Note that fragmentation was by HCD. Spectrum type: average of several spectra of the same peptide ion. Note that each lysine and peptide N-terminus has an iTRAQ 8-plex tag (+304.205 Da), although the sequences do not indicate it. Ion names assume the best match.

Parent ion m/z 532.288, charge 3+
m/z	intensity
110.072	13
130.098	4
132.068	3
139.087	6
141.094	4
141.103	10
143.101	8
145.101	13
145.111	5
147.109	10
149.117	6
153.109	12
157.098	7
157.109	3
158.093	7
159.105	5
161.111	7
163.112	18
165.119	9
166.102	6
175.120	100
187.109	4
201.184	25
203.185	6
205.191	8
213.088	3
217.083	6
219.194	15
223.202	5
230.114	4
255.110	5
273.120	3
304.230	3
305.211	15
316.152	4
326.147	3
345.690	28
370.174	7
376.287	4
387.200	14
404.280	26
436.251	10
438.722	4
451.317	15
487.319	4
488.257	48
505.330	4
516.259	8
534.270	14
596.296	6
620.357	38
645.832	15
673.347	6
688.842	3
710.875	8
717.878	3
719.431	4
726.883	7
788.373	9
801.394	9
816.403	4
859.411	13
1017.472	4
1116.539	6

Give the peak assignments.
y(1) at 175.12; y(3) at 387.20; y(4) at 534.27; y(5)^2 at 345.69; y(7)^2 at 438.72; y(8)^2 at 488.26; y(10)^2 at 596.30; b(1) at 404.28; b(2) at 505.33; b(3) at 620.36; b(4) at 719.43; b(10)^2 at 710.88; y(1)-H2O at 157.11; y(1)-NH3 at 158.09; y(2)-NH3 at 273.12; y(3)-NH3 at 370.17; y(4)-H2O at 516.26; y(5)-NH3 at 673.35; y(6)-NH3 at 788.37; y(7)-NH3 at 859.41; b(2)-H2O at 487.32; a(1) at 376.29; int(PD) at 213.09; int(TD) at 217.08; int(TDV) at 316.15; intact tag at 305.21

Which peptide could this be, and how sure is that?
VTDVADRFPDR
Certainty: almost certain, 99%
Other possibilities: none found

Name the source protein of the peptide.
Glycerophosphodiester phosphodiesterase, periplasmic (glpQ, P09394), residues 85 to 95.

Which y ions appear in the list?
y1, y3, y4, y5, y7, y8 and y10.

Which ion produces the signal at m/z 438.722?
The peak at m/z 438.722 belongs to y(7)^2, i.e. the last 7 residues (ADRFPDR), charge 2+.